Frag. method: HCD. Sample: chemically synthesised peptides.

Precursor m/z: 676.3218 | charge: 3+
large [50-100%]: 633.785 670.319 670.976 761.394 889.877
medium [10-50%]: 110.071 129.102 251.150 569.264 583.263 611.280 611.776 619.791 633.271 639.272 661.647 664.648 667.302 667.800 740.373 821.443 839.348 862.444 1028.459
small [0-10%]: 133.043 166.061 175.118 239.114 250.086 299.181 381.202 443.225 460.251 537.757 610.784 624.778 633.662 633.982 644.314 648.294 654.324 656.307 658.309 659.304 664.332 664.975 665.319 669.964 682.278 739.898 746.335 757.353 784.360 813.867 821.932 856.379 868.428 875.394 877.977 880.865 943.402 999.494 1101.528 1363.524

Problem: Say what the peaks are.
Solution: imm. H (110.07); imm. C(cam) (133.04); y1 (175.12); HT internal (239.11); b3 (299.18); y7(2+) (381.20); y4-NH3 (443.23); y4 (460.25); b10(2+) (583.26); b11-H2O(2+) (624.78); b11(2+) (633.79); y6 (664.33); precursor-H2O(3+) (670.32); b7 (740.37); y7 (761.39); b14(2+) (784.36); y15-NH3(2+) (856.38); y8 (862.44); b8 (868.43); y9 (999.49); b9 (1028.46)

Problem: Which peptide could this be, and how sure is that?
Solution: RAAPTQDQC(cam)HTPGFPTSR [secure]